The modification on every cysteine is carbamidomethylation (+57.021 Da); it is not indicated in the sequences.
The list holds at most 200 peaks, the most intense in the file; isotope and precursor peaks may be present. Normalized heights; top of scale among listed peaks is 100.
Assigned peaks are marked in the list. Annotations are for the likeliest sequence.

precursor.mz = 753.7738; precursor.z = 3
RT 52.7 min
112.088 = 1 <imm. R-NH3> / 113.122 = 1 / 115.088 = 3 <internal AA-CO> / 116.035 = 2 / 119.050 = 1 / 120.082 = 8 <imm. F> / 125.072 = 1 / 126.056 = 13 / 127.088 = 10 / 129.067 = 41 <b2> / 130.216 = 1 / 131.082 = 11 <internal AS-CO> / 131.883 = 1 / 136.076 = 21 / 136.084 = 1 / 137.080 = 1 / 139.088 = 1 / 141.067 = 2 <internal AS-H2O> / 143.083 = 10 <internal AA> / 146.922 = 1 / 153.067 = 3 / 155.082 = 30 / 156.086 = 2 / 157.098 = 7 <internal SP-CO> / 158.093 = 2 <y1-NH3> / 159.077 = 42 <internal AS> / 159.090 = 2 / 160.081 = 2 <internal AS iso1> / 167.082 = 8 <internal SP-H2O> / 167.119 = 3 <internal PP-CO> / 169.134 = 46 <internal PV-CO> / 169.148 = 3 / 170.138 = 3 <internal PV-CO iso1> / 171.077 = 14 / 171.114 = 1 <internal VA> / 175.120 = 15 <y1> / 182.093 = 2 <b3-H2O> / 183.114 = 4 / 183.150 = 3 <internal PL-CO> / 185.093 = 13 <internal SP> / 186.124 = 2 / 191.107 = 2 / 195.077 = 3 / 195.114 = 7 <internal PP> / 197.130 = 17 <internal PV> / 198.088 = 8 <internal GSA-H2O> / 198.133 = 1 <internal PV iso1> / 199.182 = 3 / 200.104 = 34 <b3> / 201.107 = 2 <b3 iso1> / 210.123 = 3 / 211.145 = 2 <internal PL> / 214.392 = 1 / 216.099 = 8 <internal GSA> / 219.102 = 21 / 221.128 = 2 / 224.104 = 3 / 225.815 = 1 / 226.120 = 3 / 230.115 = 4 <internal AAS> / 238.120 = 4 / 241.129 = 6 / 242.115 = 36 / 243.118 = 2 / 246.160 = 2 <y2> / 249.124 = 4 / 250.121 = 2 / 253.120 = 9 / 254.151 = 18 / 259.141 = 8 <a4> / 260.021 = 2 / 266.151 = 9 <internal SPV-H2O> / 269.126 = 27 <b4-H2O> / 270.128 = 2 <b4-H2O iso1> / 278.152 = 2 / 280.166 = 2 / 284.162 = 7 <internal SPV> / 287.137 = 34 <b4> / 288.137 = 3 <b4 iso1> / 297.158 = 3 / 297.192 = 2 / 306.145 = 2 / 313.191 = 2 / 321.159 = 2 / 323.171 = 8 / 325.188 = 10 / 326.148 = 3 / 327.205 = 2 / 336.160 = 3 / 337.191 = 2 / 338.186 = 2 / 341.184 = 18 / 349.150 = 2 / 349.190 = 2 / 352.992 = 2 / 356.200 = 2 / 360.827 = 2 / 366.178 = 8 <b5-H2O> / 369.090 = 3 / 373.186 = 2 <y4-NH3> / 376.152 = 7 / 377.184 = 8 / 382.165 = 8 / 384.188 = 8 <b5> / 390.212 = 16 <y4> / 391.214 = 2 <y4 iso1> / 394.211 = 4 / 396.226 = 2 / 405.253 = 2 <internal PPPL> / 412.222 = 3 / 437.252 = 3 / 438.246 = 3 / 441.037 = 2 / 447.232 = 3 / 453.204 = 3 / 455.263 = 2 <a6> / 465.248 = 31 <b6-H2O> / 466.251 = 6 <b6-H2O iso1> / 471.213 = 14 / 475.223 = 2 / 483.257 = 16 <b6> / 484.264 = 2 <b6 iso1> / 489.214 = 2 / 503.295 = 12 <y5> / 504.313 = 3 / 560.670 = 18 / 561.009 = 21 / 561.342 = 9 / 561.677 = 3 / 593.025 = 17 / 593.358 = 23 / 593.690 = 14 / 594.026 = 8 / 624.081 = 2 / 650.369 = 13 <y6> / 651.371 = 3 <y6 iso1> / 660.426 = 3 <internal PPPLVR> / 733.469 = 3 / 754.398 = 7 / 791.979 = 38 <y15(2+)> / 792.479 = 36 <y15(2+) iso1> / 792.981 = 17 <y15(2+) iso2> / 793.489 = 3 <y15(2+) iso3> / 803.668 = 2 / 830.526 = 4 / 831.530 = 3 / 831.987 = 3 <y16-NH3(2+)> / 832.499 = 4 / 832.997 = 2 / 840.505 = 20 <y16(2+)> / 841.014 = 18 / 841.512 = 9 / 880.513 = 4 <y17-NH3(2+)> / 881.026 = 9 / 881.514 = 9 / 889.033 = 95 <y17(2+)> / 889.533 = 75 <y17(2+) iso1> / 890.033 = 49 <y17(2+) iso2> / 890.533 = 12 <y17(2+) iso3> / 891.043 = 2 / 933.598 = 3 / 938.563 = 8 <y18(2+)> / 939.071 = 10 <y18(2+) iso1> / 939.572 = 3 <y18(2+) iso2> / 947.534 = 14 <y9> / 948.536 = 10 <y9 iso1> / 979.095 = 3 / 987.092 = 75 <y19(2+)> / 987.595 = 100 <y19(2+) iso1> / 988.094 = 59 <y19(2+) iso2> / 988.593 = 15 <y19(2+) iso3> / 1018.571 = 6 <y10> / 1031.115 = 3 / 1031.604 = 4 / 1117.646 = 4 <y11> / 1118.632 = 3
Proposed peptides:
1. GAASPVPPPLVRVAPSLFLGSAR | 99%
Modified residues: none | Molecular formula: C104H171N29O27 | Error: +4.3 ppm | Matched intensity: 67% | Source protein: Dual specificity phosphatase 28 (DUSP28, Q4G0W2) | Species: Homo sapiens | Precursor neutral mass: 2258.300 Da

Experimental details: This one is from Homo sapiens. The protease here was trypsin. Frag. method: HCD.